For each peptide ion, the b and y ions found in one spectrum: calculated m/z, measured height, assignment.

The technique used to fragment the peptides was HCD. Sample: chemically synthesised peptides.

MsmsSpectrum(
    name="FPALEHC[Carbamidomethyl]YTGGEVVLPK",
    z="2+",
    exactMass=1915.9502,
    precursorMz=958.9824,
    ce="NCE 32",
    mz_array=[147.1128, 244.1656, 245.1284, 316.1656, 357.2496, 429.2496, 456.3181, 555.3865, 558.2922, 560.2501, 617.2715, 680.3399, 681.7928, 695.3511, 731.3270, 780.8612, 798.4720, 801.4033, 837.4033, 855.3818, 885.4482, 899.5197, 1018.4451, 1062.5830, 1119.4928, 1176.5143, 1222.6136, 1233.5358, 1359.6726, 1362.5784, 1461.6467, 1488.7151, 1560.7151, 1673.7992],
    intensity_array=[130, 1000, 60, 80, 180, 30, 30, 20, 50, 20, 50, 40, 410, 70, 130, 20, 10, 20, 20, 50, 30, 20, 50, 20, 40, 20, 30, 20, 40, 150, 100, 20, 100, 90],
    assignment=["y1", "y2", "b2", "b3", "y3", "b4", "y4", "y5", "b5", "b9++", "b11++", "y12++", "b12++", "b6", "b13++", "b14++", "y8", "y14++", "b15++", "b7", "y16++", "y9", "b8", "y10", "b9", "b10", "y11", "b11", "y12", "b12", "b13", "y13", "b14", "b15"]
)

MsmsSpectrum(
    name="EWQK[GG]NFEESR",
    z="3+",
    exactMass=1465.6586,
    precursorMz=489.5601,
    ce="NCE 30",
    mz_array=[175.1190, 262.1510, 316.1292, 334.1559, 391.1936, 444.1878, 512.2463, 520.2361, 667.3046, 669.3153, 781.3475, 1023.4854],
    intensity_array=[110, 460, 40, 90, 810, 20, 130, 1000, 550, 90, 290, 20],
    assignment=["y1", "y2", "b2", "y5++", "y3", "b3", "y7++", "y4", "y5", "y9++", "y6", "y7"]
)

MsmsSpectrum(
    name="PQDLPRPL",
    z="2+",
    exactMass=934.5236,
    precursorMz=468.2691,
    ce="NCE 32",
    mz_array=[132.1019, 226.1186, 229.1547, 241.6579, 341.1456, 354.1954, 385.2558, 402.7218, 454.2296, 482.3085, 595.3926, 707.3835, 710.4196, 838.4781],
    intensity_array=[20, 300, 130, 30, 290, 30, 40, 20, 50, 640, 630, 30, 1000, 790],
    assignment=["y1", "b2", "y2", "y4++", "b3", "b6++", "y3", "b7++", "b4", "y4", "y5", "b6", "y6", "y7"]
)

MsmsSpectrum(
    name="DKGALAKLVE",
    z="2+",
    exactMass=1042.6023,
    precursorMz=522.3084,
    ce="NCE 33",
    mz_array=[148.0604, 244.1292, 247.1288, 301.1506, 342.7056, 360.2129, 372.1878, 399.2476, 448.7818, 464.7949, 485.2718, 488.3079, 556.3090, 559.3450, 672.4291, 684.4039, 743.4662, 797.4880, 800.4876, 896.5564],
    intensity_array=[803, 836, 1000, 197, 49, 82, 312, 459, 558, 656, 312, 394, 443, 459, 312, 394, 164, 459, 869, 164],
    assignment=["y1", "b2", "y2", "b3", "b7++", "y3", "b4", "b8++", "b9++", "y9++", "b5", "y4", "b6", "y5", "y6", "b7", "y7", "b8", "y8", "b9"]
)

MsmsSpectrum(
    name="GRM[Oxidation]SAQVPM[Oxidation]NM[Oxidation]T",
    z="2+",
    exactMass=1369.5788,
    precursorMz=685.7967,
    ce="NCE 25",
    mz_array=[267.1009, 381.1439, 519.2344, 528.1793, 552.7499, 625.2320, 647.2930, 724.3004, 746.3614, 843.4141, 990.4495, 1104.4924],
    intensity_array=[30, 50, 30, 10, 20, 840, 90, 60, 1000, 10, 60, 30],
    assignment=["y2", "y3", "b5", "y4", "b10++", "y5", "b6", "y6", "b7", "b8", "b9", "b10"]
)

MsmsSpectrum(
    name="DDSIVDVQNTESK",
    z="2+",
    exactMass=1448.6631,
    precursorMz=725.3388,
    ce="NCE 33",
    mz_array=[147.1128, 231.0612, 234.1448, 318.0932, 363.1874, 431.1772, 464.2351, 530.2457, 578.2780, 645.2726, 706.3366, 805.4050, 920.4319, 1019.5004, 1132.5845, 1219.6165],
    intensity_array=[30, 430, 140, 700, 60, 160, 160, 40, 250, 30, 240, 300, 860, 1000, 70, 20],
    assignment=["y1", "b2", "y2", "b3", "y3", "b4", "y4", "b5", "y5", "b6", "y6", "y7", "y8", "y9", "y10", "y11"]
)

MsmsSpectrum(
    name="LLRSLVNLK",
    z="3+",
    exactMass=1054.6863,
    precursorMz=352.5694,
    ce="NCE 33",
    mz_array=[147.1128, 235.6579, 260.1969, 374.2398, 383.2765, 398.7556, 415.2664, 470.3085, 471.8084, 473.3082, 583.3926, 586.3923, 673.4243, 682.4610, 796.5040],
    intensity_array=[1000, 69, 569, 448, 190, 34, 207, 828, 776, 293, 466, 103, 103, 69, 259],
    assignment=["y1", "b4++", "y2", "y3", "b3", "b7++", "y7++", "b4", "y8++", "y4", "b5", "y5", "y6", "b6", "b7"]
)

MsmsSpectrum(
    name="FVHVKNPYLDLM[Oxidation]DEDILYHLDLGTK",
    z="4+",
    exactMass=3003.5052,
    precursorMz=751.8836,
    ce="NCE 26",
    mz_array=[147.1128, 247.1441, 305.1819, 384.2030, 411.7347, 418.2660, 483.2714, 493.2664, 533.2930, 549.8083, 586.8373, 597.9659, 607.3218, 611.3664, 646.3770, 663.8639, 725.4093, 737.3816, 760.7083, 766.3856, 783.4359, 794.8951, 798.7227, 839.9033, 841.4210, 874.4438, 896.4453, 916.9298, 920.1301, 946.4993, 953.9588, 973.4719, 985.5254, 1010.5008, 1030.0139, 1059.5834, 1098.6095, 1111.5455, 1140.5588, 1172.6674, 1197.5803, 1213.6365],
    intensity_array=[167, 167, 111, 389, 111, 278, 167, 500, 167, 389, 222, 111, 444, 56, 167, 278, 111, 111, 167, 222, 333, 111, 111, 500, 167, 167, 500, 278, 444, 444, 1000, 167, 111, 778, 111, 167, 111, 56, 111, 111, 111, 56],
    assignment=["y1", "b2", "y3", "b3", "b7++", "y4", "b4", "b8++", "y5", "b9++", "y10++", "y15+++", "b10++", "b5", "y6", "b11++", "b6", "b12++", "y19+++", "y13++", "y7", "b13++", "y20+++", "y14++", "y21+++", "y22+++", "y15++", "b15++", "y23+++", "y8", "y16++", "b16++", "b8", "y17++", "b17++", "y9", "b9", "b18++", "y19++", "y10", "y20++", "b10"]
)

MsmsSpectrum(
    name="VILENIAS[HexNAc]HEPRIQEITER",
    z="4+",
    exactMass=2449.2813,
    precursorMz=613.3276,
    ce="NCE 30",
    mz_array=[175.1190, 213.1598, 326.2438, 571.3198, 635.8411, 704.3706, 709.0222, 746.7169, 784.4116, 849.4263, 884.9448, 998.5084, 1023.5469, 1141.6324],
    intensity_array=[290, 900, 80, 1000, 230, 400, 50, 370, 420, 170, 150, 70, 170, 70],
    assignment=["y1", "b2", "b3", "y9++", "y10++", "y11++", "y16+++", "y17+++", "y18+++", "y12++", "y13++", "y15++", "b16++", "y9"]
)

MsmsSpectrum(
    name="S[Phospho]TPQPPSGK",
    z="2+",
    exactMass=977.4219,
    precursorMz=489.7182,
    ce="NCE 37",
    mz_array=[147.1128, 204.1343, 243.1396, 291.1663, 355.6952, 388.2191, 485.2718, 613.3304, 710.3832],
    intensity_array=[30, 50, 10, 40, 180, 170, 1000, 60, 80],
    assignment=["y1", "y2", "y5++", "y3", "y7++", "y4", "y5", "y6", "y7"]
)

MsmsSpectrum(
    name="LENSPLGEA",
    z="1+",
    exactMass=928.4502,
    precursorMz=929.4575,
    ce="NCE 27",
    mz_array=[243.1339, 276.1190, 357.1768, 389.2031, 444.2089, 486.2558, 541.2617, 573.2878, 654.3457, 687.3308, 711.3672, 840.4098],
    intensity_array=[40, 20, 40, 20, 100, 1000, 70, 170, 110, 60, 70, 170],
    assignment=["b2", "y3", "b3", "y4", "b4", "y5", "b5", "y6", "b6", "y7", "b7", "b8"]
)

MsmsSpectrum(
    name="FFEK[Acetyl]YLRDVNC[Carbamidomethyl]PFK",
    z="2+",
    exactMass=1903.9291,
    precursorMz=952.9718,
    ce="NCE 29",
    mz_array=[147.1128, 294.1812, 295.1441, 391.2340, 551.2646, 594.2922, 656.3293, 665.3076, 677.8431, 741.3821, 757.8585, 764.3760, 805.9034, 879.4376, 1026.5408, 1141.5676, 1240.6361, 1311.6514, 1354.6790, 1514.7097],
    intensity_array=[120, 70, 80, 1000, 270, 130, 90, 140, 100, 410, 110, 110, 540, 390, 110, 370, 290, 110, 560, 730],
    assignment=["y1", "y2", "b2", "y3", "y4", "b4", "y10++", "y5", "b10++", "y11++", "b11++", "y6", "y12++", "y13++", "b7", "b8", "b9", "y10", "b10", "b11"]
)

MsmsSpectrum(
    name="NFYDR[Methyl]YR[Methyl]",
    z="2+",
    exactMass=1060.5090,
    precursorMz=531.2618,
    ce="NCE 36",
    mz_array=[189.1346, 262.1186, 319.1745, 352.1979, 400.7061, 425.1819, 474.2403, 710.3256, 800.4050],
    intensity_array=[1000, 500, 118, 559, 235, 147, 294, 206, 29],
    assignment=["y1", "b2", "y4++", "y2", "y5++", "b3", "y6++", "b5", "y5"]
)

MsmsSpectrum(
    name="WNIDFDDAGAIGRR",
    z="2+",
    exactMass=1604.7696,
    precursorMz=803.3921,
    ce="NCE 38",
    mz_array=[175.1190, 301.1295, 331.2201, 350.7143, 388.2415, 408.2278, 414.2136, 465.7412, 501.3256, 529.2405, 539.2755, 572.3627, 596.7889, 629.3842, 653.3309, 700.4213, 710.3524, 815.4482, 1077.5436, 1192.5706, 1305.6545],
    intensity_array=[700, 780, 40, 1000, 70, 640, 60, 60, 50, 60, 710, 40, 100, 50, 90, 410, 160, 170, 70, 60, 40],
    assignment=["y1", "b2", "y2", "y7++", "y3", "y8++", "b3", "y9++", "y4", "b4", "y10++", "y5", "y11++", "y6", "y12++", "y7", "y13++", "y8", "y10", "y11", "y12"]
)